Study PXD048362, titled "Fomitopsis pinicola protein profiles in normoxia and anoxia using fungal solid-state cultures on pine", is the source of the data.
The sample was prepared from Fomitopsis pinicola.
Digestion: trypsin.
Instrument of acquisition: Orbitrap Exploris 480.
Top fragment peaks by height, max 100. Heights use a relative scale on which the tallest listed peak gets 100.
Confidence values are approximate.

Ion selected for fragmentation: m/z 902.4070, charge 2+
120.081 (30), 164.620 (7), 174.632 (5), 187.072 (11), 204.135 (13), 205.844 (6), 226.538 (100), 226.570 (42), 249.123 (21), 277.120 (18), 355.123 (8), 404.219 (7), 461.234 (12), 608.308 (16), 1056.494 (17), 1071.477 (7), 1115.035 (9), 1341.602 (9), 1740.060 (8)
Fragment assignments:
mz,ion
204.135,y2 +GK
404.219,y4 +AE
461.234,y5 +G
608.308,y6 +F
1056.494,y10
277.120,b2 +FE
249.123,a2
120.081,immonium F
Rank 1: FEEGGEVSDFVFGAEGK (90%)
Modifications: none; Molecular formula: C81H114N18O29; Calculated monoisotopic mass: 1802.7999 Da; Mass error: -0.3 ppm; Bond coverage: 6 of 16; Source protein: Pre-mRNA-processing factor 19 (FOMPIDRAFT_1157582, S8EJI4); Neutral mass: 1802.799 Da; Residues whose order the peaks leave open: F1-E2, E3-V7, S8-V11, A14-E15, G16-K17